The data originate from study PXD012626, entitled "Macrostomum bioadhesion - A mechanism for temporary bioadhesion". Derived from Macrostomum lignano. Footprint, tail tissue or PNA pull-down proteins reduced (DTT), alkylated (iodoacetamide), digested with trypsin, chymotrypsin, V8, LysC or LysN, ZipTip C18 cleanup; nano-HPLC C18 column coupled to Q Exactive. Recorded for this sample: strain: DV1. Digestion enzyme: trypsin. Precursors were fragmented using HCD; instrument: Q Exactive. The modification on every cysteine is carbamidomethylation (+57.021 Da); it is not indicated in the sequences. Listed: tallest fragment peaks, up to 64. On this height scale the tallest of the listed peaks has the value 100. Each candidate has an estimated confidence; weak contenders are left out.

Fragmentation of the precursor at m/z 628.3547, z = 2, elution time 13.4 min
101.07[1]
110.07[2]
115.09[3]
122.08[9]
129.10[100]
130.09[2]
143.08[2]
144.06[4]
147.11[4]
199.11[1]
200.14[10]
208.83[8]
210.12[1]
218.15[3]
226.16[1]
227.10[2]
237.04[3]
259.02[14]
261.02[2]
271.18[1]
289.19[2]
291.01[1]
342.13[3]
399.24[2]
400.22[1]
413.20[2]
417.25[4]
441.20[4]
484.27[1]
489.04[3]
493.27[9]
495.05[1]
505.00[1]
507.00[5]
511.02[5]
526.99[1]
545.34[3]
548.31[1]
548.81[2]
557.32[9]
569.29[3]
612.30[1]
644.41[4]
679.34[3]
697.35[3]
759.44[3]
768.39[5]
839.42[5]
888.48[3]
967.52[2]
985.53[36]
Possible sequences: {"AAKPEDVKQAAK": "near certain, 99%"}
Mods: none
Intensity explained: 74%
Bonds covered: 10 of 11
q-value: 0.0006
Precursor neutral mass: 1254.695 Da
Residues whose order the peaks leave open: none
Identified fragments:
101.07[1] immonium Q
110.07[2] unknown
115.09[3] a2+
122.08[9] unknown
129.10[100] y1-H2O+
130.09[2] y1-NH3+
143.08[2] b2+
144.06[4] unknown
147.11[4] y1+
199.11[1] unknown
200.14[10] y2-H2O+
208.83[8] unknown
210.12[1] unknown
218.15[3] y2+
226.16[1] unknown
227.10[2] unknown
237.04[3] unknown
259.02[14] unknown
261.02[2] unknown
271.18[1] b3+
289.19[2] y3+
291.01[1] unknown
342.13[3] int. PED
399.24[2] y4-H2O+
400.22[1] y4-NH3+
413.20[2] unknown
417.25[4] y4+
441.20[4] int. PEDV
484.27[1] b9++
489.04[3] unknown
493.27[9] y9++
495.05[1] unknown
505.00[1] unknown
507.00[5] unknown
511.02[5] unknown
526.99[1] unknown
545.34[3] y5+
548.31[1] y10-H2O++
548.81[2] y10-NH3++
557.32[9] y10++
569.29[3] int. PEDVK
612.30[1] b6+
644.41[4] y6+
679.34[3] unknown
697.35[3] int. PEDVKQ
759.44[3] y7+
768.39[5] unknown
839.42[5] unknown
888.48[3] y8+
967.52[2] b9+
985.53[36] y9+